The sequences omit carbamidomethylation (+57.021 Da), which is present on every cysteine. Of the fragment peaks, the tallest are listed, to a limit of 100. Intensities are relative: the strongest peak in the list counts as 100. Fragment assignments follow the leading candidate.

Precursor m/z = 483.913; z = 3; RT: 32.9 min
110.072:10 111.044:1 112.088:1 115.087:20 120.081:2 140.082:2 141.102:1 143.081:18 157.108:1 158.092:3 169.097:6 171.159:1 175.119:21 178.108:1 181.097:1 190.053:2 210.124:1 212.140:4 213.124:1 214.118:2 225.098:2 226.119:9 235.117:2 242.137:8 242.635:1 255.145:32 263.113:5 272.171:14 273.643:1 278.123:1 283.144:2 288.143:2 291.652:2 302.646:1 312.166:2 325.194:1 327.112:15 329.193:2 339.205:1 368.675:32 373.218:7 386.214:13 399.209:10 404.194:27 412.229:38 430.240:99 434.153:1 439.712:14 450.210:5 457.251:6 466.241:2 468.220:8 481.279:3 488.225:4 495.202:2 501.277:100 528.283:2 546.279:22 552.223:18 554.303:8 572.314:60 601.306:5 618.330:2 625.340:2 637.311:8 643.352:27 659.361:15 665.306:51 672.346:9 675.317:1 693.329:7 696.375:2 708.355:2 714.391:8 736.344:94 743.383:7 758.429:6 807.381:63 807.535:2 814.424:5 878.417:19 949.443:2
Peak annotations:
  175.12 y1 +R
  272.17 y2 +P
  373.22 y3 +T
  430.24 y4 +G
  501.28 y5 +A
  572.31 y6 +A
  643.35 y7 +A
  714.39 y8 +A
  190.05 b1 +[+42.0106]-M[+15.9949]
  327.11 b2 +H
  495.20 b4 +PA
  552.22 b5 +G
  665.31 b6 +L
  736.34 b7 +A
  368.68 b7^2+
  807.38 b8 +A
  404.19 b8^2+
  878.42 b9 +A
  439.71 b9^2+
  157.11 y1-18
  158.09 y1-17
  255.15 y2-17
  178.11 y3-18^2+
  412.23 y4-18
  242.14 y5-18^2+
  554.30 y6-18
  625.34 y7-18
  696.38 y8-18
  263.11 b2-64
  488.23 b5-64
  601.31 b6-64
  672.35 b7-64
  743.38 b8-64
  814.42 b9-64
  637.31 a6
  115.09 int(AA-28)
  141.10 int(PA-28)
  143.08 int(AA)
  169.10 int(PA)
  214.12 int(AAA)
  226.12 int(PAG)
  235.12 int(HP)
  339.21 int(PAGL)
  481.28 int(PAGLAA)
  110.07 Imm-H
  112.09 Imm-R-17
Sequence: [+42.0106]-M[+15.9949]HPAGLAAAAAGTPR (99%)
Mods: acetylation on the N-terminus and oxidation on M1
Chemical formula: C61H100N20O19S
Matched intensity: 86%
Protein: Protein YIF1B (YIF1B, Q5BJH7)
Position in protein: 1-15

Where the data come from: Organism: Homo sapiens. Enzyme: trypsin. Fragmentation used: HCD.